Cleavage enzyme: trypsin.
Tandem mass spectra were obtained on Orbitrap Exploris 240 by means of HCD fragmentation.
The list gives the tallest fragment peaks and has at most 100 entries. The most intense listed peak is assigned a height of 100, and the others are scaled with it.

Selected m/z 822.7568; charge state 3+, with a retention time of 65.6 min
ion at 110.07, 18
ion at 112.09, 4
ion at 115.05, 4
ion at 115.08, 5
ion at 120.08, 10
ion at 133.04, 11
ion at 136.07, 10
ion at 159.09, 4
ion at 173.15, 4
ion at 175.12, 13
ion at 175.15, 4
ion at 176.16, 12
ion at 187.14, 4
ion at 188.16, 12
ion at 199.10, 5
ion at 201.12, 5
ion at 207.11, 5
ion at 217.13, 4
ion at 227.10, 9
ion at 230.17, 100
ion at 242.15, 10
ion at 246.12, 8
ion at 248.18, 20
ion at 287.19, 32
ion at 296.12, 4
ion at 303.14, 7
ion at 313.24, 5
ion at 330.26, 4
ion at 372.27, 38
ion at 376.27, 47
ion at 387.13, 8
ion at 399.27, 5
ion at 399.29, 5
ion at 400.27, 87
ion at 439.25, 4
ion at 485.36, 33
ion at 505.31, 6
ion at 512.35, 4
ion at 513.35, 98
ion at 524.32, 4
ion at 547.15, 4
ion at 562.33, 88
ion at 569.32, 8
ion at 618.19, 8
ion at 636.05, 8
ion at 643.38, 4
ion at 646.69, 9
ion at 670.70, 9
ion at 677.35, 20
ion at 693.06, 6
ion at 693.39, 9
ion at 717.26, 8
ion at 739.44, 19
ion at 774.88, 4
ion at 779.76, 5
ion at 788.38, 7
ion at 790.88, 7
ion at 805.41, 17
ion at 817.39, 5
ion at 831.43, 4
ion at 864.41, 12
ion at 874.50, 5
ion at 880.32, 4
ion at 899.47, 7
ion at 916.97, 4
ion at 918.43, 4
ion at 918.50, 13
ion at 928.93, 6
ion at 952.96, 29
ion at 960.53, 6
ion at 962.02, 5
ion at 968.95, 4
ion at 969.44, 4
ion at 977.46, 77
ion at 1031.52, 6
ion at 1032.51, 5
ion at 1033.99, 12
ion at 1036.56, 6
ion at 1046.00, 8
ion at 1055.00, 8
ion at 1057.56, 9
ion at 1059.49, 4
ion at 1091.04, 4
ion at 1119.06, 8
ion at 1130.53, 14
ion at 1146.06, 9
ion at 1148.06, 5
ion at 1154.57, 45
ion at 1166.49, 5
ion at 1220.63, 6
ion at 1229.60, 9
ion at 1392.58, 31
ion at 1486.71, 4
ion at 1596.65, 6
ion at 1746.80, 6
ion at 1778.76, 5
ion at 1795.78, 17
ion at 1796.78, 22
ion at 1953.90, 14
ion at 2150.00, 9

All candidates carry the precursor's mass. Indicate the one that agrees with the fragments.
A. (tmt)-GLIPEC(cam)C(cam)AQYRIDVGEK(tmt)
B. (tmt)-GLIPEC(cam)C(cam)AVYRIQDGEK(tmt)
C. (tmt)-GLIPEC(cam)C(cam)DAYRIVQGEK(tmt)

Option B.

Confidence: high
Assignments:
immonium R-NH3: 112.09
immonium C(cam): 133.04
immonium Y: 136.07
int PE-CO: 199.10
int PE: 227.10
tag ion: 230.17
int IQ: 242.15
b(1): 287.19
a(2): 372.27
y(1): 376.27
int PEC(cam): 387.13
b(2): 400.27
a(3): 485.36
y(2): 505.31
b(3): 513.35
int PEC(cam)C(cam): 547.15
y(3): 562.33
int PEC(cam)C(cam)A: 618.19
y(4): 677.35
int PEC(cam)C(cam)AV: 717.26
b(5): 739.44
b(11)^2+: 774.88
y(5)-NH3: 788.38
y(5): 805.41
b(12)^2+: 831.43
y(12)^2+: 864.41
b(6): 899.47
y(6): 918.50
y(13)^2+: 928.93
b(14)^2+: 952.96
y(14)-NH3^2+: 968.95
y(14)^2+: 977.46
y(15)^2+: 1033.99
b(16)^2+: 1046.00
y(7)-NH3: 1057.56
b(7): 1059.49
b(8): 1130.53
y(8)-NH3: 1220.63
b(9): 1229.60
y(14): 1953.90